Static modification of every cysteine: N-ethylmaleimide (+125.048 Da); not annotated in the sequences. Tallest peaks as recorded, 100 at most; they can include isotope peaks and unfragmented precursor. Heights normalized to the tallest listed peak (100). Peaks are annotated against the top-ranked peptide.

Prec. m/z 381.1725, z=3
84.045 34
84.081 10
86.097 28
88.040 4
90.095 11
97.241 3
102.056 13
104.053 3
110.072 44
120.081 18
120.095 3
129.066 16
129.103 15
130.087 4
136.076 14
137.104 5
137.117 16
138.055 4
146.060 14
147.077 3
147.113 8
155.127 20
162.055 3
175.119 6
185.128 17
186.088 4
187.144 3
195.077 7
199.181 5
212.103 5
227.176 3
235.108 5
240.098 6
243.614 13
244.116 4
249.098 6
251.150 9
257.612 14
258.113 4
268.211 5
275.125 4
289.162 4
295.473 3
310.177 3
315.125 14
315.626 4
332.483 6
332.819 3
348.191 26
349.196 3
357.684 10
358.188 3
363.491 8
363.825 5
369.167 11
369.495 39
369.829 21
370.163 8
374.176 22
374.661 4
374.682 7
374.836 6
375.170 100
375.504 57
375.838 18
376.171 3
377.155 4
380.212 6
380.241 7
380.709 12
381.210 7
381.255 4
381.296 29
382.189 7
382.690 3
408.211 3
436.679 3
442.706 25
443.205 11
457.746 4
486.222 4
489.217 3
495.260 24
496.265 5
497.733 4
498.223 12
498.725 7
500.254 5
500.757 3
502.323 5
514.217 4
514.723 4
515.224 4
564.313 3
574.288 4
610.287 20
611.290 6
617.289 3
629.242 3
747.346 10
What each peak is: {"185.128": "y1 +R[Label:13C(6)15N(4)]", "348.191": "y2 +Y", "495.260": "y3 +F", "610.287": "y4 +D", "747.346": "y5 +H", "374.176": "y5(2+)", "442.706": "y6(2+) +H", "295.473": "y6(3+)", "497.733": "y7-H2O(2+)", "498.223": "y7-NH3(2+)", "240.098": "b2-H2O", "377.155": "b3-H2O", "514.217": "b4-H2O", "257.612": "b4-H2O(2+)", "629.242": "b5-H2O", "315.125": "b5-H2O(2+)", "102.056": "a1", "375.170": "parent-H2O(3+)", "275.125": "internal-HH", "84.045": "imm. E-H2O", "88.040": "imm. D", "110.072": "imm. H", "120.081": "imm. F", "136.076": "imm. Y", "258.113": "b4-H2O(2+) isotope", "315.626": "b5-H2O(2+) isotope", "349.196": "y2 isotope", "374.682": "y5(2+) isotope", "375.504": "parent-H2O(3+) isotope", "375.838": "parent-H2O(3+) 2nd isotope", "376.171": "parent-H2O(3+) 3rd isotope", "443.205": "y6(2+) isotope", "496.265": "y3 isotope", "498.725": "y7-NH3(2+) isotope", "611.290": "y4 isotope"}
Putative IDs: {"EQHHDFYR[Label:13C(6)15N(4)]": "confident"}
Modifications: a heavy SILAC label on R8 | Chemical formula: C44[13C]6H66N12[15N]4O15 | Error: -1.7 ppm | Intensity explained: 53% | Protein match: Heat shock protein 75 kDa, mitochondrial (Trap1, A1Z6L9) | Organism: Drosophila melanogaster

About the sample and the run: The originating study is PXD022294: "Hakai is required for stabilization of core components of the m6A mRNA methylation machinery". The origin of the sample is Drosophila melanogaster. Sample details: strain: S2R+; material: cells; silac mix: Hakai knockdown (heavy) vs lacZ control knockdown (light), forward. Proteolytic enzyme: trypsin. Acquisition: HCD on Q Exactive Plus.